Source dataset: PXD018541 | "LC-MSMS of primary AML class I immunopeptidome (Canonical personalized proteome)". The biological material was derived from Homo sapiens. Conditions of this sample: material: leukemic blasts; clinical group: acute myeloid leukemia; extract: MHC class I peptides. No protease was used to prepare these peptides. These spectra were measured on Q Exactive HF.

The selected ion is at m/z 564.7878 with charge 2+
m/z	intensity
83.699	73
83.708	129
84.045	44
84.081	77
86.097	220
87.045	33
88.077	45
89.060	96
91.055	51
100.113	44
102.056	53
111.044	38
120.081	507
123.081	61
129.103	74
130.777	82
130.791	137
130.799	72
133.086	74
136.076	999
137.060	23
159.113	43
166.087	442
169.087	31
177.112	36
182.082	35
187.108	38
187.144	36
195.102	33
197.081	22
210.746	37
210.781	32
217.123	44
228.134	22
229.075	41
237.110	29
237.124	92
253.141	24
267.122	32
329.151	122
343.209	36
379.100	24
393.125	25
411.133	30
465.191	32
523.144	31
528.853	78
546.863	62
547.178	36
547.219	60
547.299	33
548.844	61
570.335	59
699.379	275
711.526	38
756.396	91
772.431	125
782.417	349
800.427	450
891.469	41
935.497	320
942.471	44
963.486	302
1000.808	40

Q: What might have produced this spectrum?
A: SVRINETYF
ID confidence: 99%

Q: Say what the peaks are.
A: 84.05 immonium E-H2O, 86.10 immonium L/I, 102.06 immonium E, 120.08 immonium F, 136.08 immonium Y, 159.11 a2+, 166.09 y1+, 187.11 b2+, 228.13 int(IN), 329.15 y2+, 343.21 b3+, 570.34 b5+, 699.38 b6+, 772.43 a7+, 782.42 b7-H2O+, 800.43 b7+, 935.50 a8+, 942.47 y7+, 963.49 b8+

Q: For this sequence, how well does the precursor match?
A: Theory gives m/z 564.7878; the error is then -0.1 ppm.

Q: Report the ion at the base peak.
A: m/z 136.076: immonium Y, the immonium ion of tyrosine.

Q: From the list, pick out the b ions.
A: b2, b3, b5, b6, b7 and b8.